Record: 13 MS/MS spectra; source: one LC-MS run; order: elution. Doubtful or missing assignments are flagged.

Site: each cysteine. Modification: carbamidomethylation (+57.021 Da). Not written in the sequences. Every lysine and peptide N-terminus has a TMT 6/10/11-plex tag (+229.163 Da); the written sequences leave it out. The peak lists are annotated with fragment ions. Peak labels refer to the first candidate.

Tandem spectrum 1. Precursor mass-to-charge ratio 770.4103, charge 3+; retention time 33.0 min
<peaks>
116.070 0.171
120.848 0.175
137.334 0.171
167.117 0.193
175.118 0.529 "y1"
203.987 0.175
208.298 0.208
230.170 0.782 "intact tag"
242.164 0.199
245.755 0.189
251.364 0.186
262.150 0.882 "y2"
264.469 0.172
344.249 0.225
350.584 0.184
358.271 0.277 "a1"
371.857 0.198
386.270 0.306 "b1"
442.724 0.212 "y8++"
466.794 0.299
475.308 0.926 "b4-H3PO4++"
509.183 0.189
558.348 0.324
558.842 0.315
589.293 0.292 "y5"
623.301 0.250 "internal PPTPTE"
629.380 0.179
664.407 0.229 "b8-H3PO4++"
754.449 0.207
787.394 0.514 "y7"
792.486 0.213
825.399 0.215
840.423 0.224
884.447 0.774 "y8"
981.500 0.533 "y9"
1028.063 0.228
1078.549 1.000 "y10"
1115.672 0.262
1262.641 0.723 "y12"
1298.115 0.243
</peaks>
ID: RKHS(+79.97)PSPPPPTPTESR
Est. probability: 0.99

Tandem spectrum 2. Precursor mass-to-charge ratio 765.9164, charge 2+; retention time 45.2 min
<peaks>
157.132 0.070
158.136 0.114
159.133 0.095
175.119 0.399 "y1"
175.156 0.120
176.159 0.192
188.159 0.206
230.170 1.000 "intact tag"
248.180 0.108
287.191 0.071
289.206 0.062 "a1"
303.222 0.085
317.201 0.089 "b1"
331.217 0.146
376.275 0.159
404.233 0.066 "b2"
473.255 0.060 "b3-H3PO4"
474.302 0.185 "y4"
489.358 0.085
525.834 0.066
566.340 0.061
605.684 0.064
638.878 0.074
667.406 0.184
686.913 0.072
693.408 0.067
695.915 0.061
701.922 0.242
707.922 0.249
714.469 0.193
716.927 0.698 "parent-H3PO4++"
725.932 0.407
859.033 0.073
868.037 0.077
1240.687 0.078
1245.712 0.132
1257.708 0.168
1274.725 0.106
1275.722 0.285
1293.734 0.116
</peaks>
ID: SSS(+79.97)KESLVR
Est. probability: 0.95

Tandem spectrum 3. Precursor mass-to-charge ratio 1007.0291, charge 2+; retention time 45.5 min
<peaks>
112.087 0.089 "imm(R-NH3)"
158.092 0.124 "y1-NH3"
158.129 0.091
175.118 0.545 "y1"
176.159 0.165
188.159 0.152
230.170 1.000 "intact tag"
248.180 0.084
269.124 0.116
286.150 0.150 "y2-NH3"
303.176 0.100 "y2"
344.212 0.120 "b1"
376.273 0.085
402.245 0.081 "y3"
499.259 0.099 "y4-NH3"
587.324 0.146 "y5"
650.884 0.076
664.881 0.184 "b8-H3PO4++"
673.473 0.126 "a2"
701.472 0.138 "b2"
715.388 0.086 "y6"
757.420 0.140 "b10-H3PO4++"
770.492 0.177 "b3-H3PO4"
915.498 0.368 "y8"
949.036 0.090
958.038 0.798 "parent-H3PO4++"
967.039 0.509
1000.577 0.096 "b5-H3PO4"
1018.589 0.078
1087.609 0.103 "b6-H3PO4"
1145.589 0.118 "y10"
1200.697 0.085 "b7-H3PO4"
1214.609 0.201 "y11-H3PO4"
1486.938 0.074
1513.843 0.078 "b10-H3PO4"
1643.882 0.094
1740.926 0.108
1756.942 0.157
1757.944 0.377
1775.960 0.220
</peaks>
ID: NKS(+79.97)TESLQANVQR
Est. probability: 0.98

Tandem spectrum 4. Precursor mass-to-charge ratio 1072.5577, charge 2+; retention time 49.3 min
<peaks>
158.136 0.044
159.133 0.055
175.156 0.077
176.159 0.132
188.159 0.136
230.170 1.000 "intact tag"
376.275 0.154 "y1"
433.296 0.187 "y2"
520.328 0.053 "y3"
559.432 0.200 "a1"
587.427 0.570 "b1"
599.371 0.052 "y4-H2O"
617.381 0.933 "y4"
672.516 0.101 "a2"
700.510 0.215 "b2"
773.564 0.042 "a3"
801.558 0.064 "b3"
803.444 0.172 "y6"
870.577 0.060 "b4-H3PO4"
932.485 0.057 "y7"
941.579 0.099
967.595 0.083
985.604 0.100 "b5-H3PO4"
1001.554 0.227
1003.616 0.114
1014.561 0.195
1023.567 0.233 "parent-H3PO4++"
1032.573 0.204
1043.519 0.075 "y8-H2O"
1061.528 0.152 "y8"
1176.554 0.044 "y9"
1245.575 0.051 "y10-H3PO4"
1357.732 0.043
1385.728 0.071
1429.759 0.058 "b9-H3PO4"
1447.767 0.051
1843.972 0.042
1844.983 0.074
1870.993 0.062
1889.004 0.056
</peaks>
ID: KLTS(+79.97)DEEGEPSGK
Est. probability: 0.99

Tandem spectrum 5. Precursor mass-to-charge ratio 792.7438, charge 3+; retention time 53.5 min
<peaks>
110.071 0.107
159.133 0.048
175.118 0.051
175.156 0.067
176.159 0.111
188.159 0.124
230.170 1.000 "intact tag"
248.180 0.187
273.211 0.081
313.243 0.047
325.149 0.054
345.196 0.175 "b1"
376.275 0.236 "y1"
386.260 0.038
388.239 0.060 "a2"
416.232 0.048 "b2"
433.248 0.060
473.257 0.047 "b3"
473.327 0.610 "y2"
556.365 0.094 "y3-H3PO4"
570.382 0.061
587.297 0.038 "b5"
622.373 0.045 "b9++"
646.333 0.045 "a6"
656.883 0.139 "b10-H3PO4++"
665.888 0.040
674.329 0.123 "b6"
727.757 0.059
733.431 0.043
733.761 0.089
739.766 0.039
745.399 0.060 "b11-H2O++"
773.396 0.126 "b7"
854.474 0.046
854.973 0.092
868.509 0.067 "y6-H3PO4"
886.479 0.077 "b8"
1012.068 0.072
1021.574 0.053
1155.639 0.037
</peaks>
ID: DAGGGSVLKS(+79.97)PSQT(+79.97)PK
Est. probability: 0.90

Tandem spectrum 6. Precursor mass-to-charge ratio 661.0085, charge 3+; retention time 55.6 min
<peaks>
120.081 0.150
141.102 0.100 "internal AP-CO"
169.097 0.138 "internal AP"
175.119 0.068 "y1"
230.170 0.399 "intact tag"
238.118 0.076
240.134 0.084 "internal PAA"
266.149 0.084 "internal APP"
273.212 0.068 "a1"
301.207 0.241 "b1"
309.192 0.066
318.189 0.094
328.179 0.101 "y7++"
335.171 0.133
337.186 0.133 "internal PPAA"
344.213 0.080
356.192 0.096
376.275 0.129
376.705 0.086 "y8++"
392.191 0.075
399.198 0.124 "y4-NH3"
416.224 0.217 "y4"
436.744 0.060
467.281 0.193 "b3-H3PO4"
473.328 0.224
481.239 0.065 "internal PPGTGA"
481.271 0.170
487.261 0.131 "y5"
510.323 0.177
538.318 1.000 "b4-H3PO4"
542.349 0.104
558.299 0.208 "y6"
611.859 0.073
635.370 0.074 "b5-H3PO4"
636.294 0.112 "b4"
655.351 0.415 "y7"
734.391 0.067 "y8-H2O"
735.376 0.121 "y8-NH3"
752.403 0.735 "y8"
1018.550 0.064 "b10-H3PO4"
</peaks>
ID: APS(+79.97)APPGTGALPPAAPSGR
Est. probability: 0.99

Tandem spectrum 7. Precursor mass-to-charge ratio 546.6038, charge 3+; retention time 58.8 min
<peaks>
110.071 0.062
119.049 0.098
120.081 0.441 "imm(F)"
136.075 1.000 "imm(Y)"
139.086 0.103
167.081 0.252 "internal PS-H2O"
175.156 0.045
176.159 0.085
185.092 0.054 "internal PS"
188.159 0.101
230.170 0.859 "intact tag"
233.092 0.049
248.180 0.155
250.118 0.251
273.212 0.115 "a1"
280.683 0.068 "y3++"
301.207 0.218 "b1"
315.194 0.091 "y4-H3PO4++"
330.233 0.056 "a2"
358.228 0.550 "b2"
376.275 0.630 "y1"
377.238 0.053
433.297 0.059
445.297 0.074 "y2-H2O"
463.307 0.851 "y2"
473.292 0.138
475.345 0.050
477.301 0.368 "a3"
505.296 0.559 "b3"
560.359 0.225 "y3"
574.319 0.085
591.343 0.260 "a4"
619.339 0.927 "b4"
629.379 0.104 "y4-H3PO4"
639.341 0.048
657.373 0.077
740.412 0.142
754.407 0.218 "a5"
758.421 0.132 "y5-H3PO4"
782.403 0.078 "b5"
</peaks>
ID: AGFNYES(+79.97)PSK
Est. probability: 0.99

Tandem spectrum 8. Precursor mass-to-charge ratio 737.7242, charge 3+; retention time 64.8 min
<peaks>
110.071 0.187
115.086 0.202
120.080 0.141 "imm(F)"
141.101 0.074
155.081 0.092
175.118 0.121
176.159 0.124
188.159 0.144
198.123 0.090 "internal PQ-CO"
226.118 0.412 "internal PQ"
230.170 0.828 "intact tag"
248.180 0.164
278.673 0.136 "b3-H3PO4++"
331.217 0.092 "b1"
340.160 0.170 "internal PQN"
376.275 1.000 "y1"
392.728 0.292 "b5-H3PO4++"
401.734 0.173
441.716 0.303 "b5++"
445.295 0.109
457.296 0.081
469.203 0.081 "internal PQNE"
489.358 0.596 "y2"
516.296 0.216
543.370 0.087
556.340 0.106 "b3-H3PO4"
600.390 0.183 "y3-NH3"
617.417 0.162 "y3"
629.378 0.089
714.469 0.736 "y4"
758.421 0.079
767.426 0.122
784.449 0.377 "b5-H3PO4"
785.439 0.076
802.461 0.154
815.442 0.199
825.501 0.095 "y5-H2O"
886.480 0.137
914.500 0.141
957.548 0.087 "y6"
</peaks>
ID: TRS(+79.97)LDFPQNEPQIK
Est. probability: 0.98

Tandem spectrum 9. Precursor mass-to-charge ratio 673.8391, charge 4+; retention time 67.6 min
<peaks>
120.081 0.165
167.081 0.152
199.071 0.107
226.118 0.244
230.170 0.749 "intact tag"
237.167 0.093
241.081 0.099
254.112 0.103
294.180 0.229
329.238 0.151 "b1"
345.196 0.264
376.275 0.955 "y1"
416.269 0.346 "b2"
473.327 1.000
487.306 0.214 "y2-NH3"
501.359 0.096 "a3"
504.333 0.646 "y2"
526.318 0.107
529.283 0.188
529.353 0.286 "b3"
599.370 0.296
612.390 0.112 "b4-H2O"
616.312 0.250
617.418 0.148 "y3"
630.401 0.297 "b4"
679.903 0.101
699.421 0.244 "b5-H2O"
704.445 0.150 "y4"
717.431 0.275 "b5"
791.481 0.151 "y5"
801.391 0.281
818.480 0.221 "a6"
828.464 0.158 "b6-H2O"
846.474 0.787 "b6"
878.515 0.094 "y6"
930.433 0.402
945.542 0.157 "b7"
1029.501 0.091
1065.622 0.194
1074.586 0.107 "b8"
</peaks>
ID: VSITSEVESTSNS(+79.97)PSSSSLQK
Est. probability: 0.55
Not ruled out: VSITSEVESTS(+79.97)NSPSSSSLQK [0.10]; VSITSEVES(+79.97)TSNSPSSSSLQK [0.10]; VSITSEVESTSNSPS(+79.97)SSSLQK [0.10]
The peaks do not settle the modification site.

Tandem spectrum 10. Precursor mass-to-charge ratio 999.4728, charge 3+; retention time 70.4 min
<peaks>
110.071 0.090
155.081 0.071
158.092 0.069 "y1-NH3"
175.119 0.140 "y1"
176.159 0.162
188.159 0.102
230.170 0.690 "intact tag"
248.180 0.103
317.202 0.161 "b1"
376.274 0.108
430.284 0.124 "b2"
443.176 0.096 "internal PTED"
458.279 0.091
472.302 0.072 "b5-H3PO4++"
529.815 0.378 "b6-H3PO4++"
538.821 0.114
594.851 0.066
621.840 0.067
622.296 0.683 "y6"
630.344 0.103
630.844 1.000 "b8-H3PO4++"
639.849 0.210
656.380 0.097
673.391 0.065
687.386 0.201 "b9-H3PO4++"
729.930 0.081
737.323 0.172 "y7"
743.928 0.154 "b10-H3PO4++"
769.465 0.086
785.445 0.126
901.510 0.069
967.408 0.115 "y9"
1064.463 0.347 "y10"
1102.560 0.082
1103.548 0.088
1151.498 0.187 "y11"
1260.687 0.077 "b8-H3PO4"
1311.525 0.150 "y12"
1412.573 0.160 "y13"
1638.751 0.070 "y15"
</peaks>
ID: SLSKS(+79.97)DSDLLTCSPTEDATMGSR
Est. probability: 0.70
Not ruled out: SLS(+79.97)KSDSDLLTCSPTEDATMGSR [0.25]
The peaks do not settle the modification site.

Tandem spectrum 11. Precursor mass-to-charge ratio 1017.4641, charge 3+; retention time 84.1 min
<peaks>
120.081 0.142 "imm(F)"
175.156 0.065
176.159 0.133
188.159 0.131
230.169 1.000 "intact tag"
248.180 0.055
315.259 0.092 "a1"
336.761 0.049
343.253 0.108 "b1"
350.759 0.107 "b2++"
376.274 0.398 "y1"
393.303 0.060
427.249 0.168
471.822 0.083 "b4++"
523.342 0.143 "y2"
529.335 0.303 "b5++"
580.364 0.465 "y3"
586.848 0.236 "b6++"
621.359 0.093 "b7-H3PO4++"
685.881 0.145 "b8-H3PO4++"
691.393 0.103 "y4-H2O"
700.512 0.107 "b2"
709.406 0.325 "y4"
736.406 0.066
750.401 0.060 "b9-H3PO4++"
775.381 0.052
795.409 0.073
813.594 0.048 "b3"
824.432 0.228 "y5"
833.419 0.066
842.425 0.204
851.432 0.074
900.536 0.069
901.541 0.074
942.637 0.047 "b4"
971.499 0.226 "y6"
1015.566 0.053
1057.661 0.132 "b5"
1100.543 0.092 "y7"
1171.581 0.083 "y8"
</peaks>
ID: LKLEDDS(+79.97)EES(+79.97)DAEFDEGFK
Est. probability: 0.99

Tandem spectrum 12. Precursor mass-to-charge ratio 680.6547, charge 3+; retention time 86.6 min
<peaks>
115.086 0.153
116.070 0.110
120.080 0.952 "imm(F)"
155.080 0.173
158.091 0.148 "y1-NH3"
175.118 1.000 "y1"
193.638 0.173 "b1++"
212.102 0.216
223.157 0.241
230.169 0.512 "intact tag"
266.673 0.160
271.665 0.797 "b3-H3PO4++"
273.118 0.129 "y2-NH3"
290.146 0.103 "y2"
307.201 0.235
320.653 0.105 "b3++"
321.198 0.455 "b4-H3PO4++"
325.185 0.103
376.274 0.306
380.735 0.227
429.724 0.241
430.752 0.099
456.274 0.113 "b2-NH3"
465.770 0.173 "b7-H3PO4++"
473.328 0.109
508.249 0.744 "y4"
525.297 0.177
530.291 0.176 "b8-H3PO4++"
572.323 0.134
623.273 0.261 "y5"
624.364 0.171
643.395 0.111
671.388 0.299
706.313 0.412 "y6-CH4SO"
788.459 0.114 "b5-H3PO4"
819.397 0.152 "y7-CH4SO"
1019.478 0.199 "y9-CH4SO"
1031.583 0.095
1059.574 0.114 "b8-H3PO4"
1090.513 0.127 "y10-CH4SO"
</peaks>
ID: RSS(+79.97)VFAAEIM(+15.99)DAFDR
Est. probability: 0.95

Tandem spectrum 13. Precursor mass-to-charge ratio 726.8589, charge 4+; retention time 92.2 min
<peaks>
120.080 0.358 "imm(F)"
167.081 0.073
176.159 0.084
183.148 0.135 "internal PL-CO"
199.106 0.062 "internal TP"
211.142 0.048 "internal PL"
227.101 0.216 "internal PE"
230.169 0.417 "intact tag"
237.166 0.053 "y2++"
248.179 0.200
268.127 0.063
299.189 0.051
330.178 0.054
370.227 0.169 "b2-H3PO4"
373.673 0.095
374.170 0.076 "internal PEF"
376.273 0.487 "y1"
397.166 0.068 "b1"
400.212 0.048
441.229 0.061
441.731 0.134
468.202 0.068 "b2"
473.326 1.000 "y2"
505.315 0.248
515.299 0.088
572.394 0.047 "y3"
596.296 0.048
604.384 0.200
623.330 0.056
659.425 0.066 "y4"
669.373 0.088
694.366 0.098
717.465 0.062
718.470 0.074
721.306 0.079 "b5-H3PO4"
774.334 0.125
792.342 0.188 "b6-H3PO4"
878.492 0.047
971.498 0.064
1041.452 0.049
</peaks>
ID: S(+79.97)APS(+79.97)SAPSTPLSTDAPEFLSVPK
Est. probability: 0.40
Not ruled out: S(+79.97)APSS(+79.97)APSTPLSTDAPEFLSVPK [0.40]; S(+79.97)APSSAPST(+79.97)PLSTDAPEFLSVPK [0.05]
The peaks do not settle the modification site.

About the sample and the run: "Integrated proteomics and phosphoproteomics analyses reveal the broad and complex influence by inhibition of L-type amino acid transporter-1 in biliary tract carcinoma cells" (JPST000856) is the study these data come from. Sample source (organism): Homo sapiens. The sample: strain: KKU-100; material: biliary tract cancer cells; extract: IMAC phosphopeptide enrichment. Proteins were subjected to digestion with trypsin. Mass spectrometer used: Q Exactive.